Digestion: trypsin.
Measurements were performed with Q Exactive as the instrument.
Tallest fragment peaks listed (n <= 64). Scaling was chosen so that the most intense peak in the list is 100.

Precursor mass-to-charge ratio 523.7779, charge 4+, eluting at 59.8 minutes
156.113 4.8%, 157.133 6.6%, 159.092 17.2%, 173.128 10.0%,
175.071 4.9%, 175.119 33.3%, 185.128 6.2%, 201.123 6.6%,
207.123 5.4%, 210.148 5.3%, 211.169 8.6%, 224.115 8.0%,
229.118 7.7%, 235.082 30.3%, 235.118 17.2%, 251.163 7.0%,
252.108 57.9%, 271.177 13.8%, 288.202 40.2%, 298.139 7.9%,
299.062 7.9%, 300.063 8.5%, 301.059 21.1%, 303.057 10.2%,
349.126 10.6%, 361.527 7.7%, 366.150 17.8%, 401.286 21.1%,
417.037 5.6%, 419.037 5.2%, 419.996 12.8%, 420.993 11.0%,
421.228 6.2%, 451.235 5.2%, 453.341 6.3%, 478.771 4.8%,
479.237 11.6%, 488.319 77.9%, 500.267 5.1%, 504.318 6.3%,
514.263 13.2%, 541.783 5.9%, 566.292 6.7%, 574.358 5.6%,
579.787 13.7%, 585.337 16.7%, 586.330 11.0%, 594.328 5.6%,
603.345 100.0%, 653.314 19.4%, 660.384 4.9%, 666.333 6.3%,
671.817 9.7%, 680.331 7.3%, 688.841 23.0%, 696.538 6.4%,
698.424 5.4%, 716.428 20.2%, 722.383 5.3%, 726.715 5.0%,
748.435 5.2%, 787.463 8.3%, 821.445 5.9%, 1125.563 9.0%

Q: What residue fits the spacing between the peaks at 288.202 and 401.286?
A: Between the peaks lies a gap of 113.084, matching leucine or isoleucine (L/I), for which the residue mass is 113.084.

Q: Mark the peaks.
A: y_1 +R (175.119), y_2 +I (288.202), y_3 +I (401.286), y_4 +S (488.319), y_5 +D (603.345), y_6 +L (716.428), y_7 +A (787.463), b_2 +NH (252.108), b_3 +N (366.150), b_4 +I (479.237), b_7^2+ +KPH (421.228), b_8^2+ +W (514.263), b_9^2+ +M (579.787), b_10^2+ +F (653.314), b_11^2+ +A (688.841), y_2-17 (271.177), y_5-18 (585.337), y_6-18 (698.424), b_2-17 (235.082), b_3-17 (349.126), b_11-17^2+ (680.331), a_2 (224.115), int(AL-28) (157.133), int(SI-28) (173.128), int(AL) (185.128), int(SI) (201.123), int(PH-28) (207.123), int(LD) (229.118), int(PH) (235.118), Imm-W (159.092)

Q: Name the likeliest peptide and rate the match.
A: NHNIKPHWMFALDSIIR - 99%

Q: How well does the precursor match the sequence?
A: Theoretical m/z 523.7782; mass error -0.5 ppm.

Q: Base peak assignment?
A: Assignment for m/z 603.345: y_5, i.e. the last 5 residues (DSIIR), charge 1+.

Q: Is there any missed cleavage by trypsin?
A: None.